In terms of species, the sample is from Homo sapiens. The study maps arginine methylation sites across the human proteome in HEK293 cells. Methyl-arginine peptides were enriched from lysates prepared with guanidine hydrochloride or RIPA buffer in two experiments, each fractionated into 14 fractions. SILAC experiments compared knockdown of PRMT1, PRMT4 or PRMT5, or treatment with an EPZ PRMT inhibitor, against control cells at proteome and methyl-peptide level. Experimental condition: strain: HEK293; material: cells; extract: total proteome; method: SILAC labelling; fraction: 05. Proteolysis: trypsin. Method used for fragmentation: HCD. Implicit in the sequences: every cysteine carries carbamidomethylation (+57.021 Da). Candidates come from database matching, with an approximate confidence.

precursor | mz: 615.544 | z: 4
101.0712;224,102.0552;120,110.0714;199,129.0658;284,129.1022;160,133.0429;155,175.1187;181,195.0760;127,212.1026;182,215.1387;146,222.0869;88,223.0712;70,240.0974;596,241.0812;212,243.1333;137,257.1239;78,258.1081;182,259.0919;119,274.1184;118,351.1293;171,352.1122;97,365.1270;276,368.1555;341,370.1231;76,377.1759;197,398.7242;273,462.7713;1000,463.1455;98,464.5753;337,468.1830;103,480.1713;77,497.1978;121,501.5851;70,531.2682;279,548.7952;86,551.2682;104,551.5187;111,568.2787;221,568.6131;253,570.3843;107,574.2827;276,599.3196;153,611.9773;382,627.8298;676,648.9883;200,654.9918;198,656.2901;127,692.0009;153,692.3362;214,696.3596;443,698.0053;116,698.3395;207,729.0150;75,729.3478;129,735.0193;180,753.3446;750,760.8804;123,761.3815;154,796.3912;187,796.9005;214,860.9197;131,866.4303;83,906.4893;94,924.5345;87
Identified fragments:
101.0712 Q immonium
102.0552 E immonium
110.0714 H immonium
175.1187 y(1)
212.1026 a(2)
215.1387 EL-CO internal
222.0869 b(2)-H2O
223.0712 b(2)-NH3
240.0974 b(2)
241.0812 EE-H2O internal
243.1333 EL internal
257.1239 QQ internal
258.1081 QE internal
259.0919 EE internal
351.1293 b(3)-NH3
368.1555 b(3)
398.7242 y(7)^2+
462.7713 y(8)^2+
464.5753 y(13)^3+
480.1713 b(4)-NH3
497.1978 b(4)
531.2682 y(15)^3+
548.7952 y(10)^2+
574.2827 y(16)^3+
599.3196 y(11)^2+
611.9773 y(17)^3+
627.8298 y(12)^2+
654.9918 y(18)^3+
696.3596 y(13)^2+
698.0053 y(19)^3+
698.3395 y(19)^3+ isotope
760.8804 y(14)^2+
761.3815 y(14)^2+ isotope
796.3912 y(15)^2+
860.9197 y(16)^2+
924.5345 y(8)
Candidates:
  (-17.03)-QQQEELEAEHGTGDKPAAPRER - confident, 99%
Chemical formula: C101H159N33O39 | Calculated mass: 2458.1473 Da | Intensity explained: 64% | Bond coverage: 14 of 21 | From protein: Bystin (BYSL, Q13895) | Position in protein: 64-85